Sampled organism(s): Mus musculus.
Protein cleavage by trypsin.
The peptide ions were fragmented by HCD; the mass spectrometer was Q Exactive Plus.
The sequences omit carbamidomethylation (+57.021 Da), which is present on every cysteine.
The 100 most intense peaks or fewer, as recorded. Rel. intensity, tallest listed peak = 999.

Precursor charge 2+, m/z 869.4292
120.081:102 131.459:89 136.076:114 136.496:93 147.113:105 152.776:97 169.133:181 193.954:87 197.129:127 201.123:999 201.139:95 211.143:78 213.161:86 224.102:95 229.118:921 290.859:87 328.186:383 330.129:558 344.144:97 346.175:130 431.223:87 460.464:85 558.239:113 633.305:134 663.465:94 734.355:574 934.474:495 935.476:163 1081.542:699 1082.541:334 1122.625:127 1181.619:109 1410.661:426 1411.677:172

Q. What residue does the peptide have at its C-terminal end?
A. K = lysine.

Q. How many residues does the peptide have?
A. Number of residues: 15.

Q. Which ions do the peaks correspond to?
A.
147.113 → y1 +K
633.305 → y5
734.355 → y6 +T
934.474 → y8 +TV
1081.542 → y9 +F
1410.661 → y12 +DDV
229.118 → b2 +DL
328.186 → b3 +V
558.239 → b5 +DD
201.123 → a2
213.161 → internal-LV
330.129 → internal-VDD
120.081 → Imm-F
935.476 → y8 iso1
1082.541 → y9 iso1

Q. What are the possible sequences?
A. DLVDDVFTVTEDEIK [99%]